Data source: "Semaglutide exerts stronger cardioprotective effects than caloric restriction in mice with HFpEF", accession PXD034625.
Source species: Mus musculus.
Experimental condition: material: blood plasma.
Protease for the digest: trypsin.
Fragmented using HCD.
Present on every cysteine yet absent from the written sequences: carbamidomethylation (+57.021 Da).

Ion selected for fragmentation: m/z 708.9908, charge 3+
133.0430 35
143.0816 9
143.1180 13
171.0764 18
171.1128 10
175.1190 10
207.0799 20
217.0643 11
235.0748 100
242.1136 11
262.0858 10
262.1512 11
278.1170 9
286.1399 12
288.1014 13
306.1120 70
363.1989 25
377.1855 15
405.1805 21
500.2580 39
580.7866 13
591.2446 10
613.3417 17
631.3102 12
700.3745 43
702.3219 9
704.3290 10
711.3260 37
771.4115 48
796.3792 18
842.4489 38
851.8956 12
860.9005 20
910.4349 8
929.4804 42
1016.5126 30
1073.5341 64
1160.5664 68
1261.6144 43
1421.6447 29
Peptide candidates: {"M(ox)SAVEGICTSGSSAASLHTSR": "near certain"}
Chemical formula: C83H141N27O34S2
Theoretical neutral mass: 2123.9576 Da
Mass error: -3.3 ppm
Bonds covered: 19 of 20
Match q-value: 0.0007
Species: Mus musculus
Observed mass: 2123.951 Da
What each peak is: 235.0748 is b2, 306.1120 is b3, 1160.5664 is y12, 1073.5341 is y11, 771.4115 is y7, 1261.6144 is y13, 700.3745 is y6, 929.4804 is y9, 500.2580 is y4, 842.4489 is y8, 711.3260 is y14²⁺, 133.0430 is immonium C(cam), 1016.5126 is y10, 1421.6447 is y14, 363.1989 is y3, 405.1805 is b4, 860.9005 is y17²⁺, 207.0799 is a2, 796.3792 is y16²⁺, 171.0764 is b2-CH4SO, 613.3417 is y5, 377.1855 is a4, 288.1014 is b3-H2O, 143.1180 is int. AV-CO, 580.7866 is y12²⁺, 286.1399 is int. VEG, 631.3102 is y13²⁺, 851.8956 is y17-H2O²⁺, 217.0643 is b2-H2O, 262.1512 is y2, 242.1136 is b3-CH4SO, 175.1190 is y1, 171.1128 is int. AV, 262.0858 is int. CT, 704.3290 is b7, 591.2446 is b6, 702.3219 is y14-H2O²⁺, 278.1170 is a3, 143.0816 is int. AA, 910.4349 is y18²⁺